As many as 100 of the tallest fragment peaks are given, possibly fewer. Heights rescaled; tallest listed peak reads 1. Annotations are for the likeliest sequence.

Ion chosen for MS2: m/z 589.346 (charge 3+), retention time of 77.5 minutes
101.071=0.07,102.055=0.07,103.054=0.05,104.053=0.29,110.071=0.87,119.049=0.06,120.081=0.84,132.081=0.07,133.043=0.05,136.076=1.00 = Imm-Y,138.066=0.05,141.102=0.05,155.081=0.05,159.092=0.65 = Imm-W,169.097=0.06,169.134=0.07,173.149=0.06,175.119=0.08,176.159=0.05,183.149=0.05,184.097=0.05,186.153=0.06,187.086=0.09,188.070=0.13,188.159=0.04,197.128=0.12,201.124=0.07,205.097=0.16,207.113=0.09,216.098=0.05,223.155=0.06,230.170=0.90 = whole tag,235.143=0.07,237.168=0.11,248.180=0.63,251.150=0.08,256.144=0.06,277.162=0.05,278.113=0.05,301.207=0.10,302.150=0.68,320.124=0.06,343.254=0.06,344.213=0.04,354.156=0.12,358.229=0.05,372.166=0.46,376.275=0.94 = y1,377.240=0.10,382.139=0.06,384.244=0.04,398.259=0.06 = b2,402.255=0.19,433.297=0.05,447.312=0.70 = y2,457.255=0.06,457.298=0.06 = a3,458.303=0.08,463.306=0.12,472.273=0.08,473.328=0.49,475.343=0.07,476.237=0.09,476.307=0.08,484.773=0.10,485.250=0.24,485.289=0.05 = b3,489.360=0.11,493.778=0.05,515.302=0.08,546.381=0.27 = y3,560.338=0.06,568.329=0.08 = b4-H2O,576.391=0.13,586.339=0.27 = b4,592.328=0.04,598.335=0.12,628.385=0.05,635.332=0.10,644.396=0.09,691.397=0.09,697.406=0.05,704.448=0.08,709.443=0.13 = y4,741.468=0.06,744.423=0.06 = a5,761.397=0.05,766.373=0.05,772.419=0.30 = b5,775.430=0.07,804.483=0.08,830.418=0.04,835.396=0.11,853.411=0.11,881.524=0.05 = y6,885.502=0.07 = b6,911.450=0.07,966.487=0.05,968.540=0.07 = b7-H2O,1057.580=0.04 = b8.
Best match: [TMT6plex]-PASTWLTAYVAK[TMT6plex]
Confidence: 0.99
Molecular formula: C78[13C]8H134N16[15N]2O21
Intensity explained: 36%
Stretches of unproven order: P1-A2, T7-A8

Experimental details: The biological source of the sample is Oreochromis niloticus niloticus. Experimental condition: fraction: 10. Digestion enzyme: trypsin. Data were collected with HCD fragmentation on Q Exactive.